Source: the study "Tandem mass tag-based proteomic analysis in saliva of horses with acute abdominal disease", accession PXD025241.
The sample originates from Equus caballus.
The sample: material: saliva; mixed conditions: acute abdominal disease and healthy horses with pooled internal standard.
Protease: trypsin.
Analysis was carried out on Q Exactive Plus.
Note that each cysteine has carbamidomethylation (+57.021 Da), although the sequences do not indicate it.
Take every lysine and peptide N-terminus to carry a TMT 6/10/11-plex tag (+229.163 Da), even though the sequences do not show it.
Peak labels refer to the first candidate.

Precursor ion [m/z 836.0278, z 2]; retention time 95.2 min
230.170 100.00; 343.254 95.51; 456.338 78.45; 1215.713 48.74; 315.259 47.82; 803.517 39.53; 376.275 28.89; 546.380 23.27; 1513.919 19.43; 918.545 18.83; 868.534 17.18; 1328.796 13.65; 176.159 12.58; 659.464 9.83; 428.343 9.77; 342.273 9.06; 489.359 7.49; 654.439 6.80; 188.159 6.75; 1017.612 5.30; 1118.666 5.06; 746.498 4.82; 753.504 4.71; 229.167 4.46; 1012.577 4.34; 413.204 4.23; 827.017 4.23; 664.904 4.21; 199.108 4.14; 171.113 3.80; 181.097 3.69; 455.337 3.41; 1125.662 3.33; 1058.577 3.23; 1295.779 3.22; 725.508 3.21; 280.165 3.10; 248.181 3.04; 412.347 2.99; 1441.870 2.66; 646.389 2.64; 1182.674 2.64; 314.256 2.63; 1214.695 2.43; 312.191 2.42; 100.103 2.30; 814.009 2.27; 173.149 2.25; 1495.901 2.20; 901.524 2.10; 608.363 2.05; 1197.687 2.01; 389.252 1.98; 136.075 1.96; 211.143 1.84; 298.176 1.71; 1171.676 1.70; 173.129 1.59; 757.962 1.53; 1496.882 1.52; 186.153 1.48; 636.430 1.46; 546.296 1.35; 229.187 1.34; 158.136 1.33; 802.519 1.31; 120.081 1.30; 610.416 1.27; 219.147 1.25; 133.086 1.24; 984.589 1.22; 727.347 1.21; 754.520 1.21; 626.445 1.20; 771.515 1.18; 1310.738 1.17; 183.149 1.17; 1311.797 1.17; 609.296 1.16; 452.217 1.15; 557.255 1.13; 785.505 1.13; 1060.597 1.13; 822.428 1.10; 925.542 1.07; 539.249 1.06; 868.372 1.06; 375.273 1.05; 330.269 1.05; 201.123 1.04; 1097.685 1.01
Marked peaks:
y1 +K 376.275
y2 +L 489.359
y3 +G 546.380
y4 +L 659.464
y5 +S 746.498
y6 +G 803.517
y7 +D 918.545
y8 +V 1017.612
y9 +T 1118.666
y10 +P 1215.713
y10^2+ 608.363
y11 +L 1328.796
y11^2+ 664.904
b1 +I 343.254
b2 +L 456.338
b4 +PT 654.439
b5 +V 753.504
b6 +D 868.534
b8 +GS 1012.577
b9 +L 1125.662
b11 +GL 1295.779
y6-18 785.505
y7-17 901.524
b4-18 636.430
a1 315.259
a2 428.343
a4 626.445
a5 725.508
a8 984.589
prec-18^2+ 827.017
internal-LG 171.113
internal-TV-28 173.129
internal-PT-18 181.097
internal-LP-28 183.149
internal-PT 199.108
internal-TV 201.123
internal-LP 211.143
internal-PTV-18 280.165
internal-PTV 298.176
internal-LPT 312.191
internal-PTVD 413.204
internal-PTVDGS 557.255
whole tag 230.170
Top candidate: ILPTVDGSLGLK (99%)
Mods: only the fixed ones
Neutral mass: 1670.041 Da
Stretches of unproven order: none